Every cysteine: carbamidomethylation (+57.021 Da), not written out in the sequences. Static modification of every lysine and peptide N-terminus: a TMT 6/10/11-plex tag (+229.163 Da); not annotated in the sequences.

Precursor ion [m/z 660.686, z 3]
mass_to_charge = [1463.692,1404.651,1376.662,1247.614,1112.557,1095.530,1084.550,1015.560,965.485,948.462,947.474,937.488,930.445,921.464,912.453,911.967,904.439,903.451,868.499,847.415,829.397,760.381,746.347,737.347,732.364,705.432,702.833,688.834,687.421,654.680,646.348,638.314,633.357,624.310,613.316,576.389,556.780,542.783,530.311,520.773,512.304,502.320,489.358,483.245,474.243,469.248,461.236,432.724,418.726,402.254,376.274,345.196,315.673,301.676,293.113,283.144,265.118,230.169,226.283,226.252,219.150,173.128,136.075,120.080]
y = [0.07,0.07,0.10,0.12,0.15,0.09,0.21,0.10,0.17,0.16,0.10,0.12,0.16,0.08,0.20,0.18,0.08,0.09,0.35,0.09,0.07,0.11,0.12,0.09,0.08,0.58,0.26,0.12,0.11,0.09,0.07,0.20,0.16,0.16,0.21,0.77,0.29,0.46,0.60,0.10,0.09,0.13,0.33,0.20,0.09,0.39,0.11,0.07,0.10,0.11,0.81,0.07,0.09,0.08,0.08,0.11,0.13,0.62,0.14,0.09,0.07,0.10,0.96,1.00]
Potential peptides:
1. DREFSTFYESLK, 99%
Molecular formula: C85[13C]8H140N18[15N]2O27; Intensity explained: 66%; From protein: Serine-protein kinase ATM (ATM, Q13315); Location: 2137-2148; Protein's organism: Homo sapiens; Observed mass: 1979.036 Da; Order not fixed by the main ion series: R2-E3, F4-S5
Labelled peaks: 120.08 is immonium F | 136.08 is immonium Y | 376.27 is y1 | 576.39 is y3 | 230.17 is whole tag | 705.43 is y4 | 868.50 is y5 | 489.36 is y2 | 556.78 is b7^2 | 702.83 is b9^2 | 613.32 is b3-NH3 | 638.31 is b8^2 | 483.25 is b6^2 | 965.49 is b6 | 948.46 is b6-NH3 | 1112.56 is b7 | 265.12 is int. YE-CO | 746.35 is b10^2 | 937.49 is a6 | 687.42 is y4-H2O | 760.38 is b4-NH3 | 1376.66 is a9 | 1015.56 is y6 | 947.47 is b6-H2O | 474.24 is b6-H2O^2 | 847.42 is b5-NH3 | 1095.53 is b7-NH3 | 737.35 is b10-H2O^2 | 315.67 is b3^2 | 654.68 is p-H2O^3 | 293.11 is int. YE | 432.72 is b5^2 | 1404.65 is b9 | 345.20 is b1

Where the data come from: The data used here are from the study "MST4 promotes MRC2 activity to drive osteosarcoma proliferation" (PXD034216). The sample comes from Homo sapiens. Conditions of this sample: strain: SaOS-2; material: osteosarcoma cells; tmt mix: MST4 overexpression and empty vector control, three replicates each. Digest: trypsin. The instrument in this experiment was Orbitrap Fusion; ions were fragmented by HCD.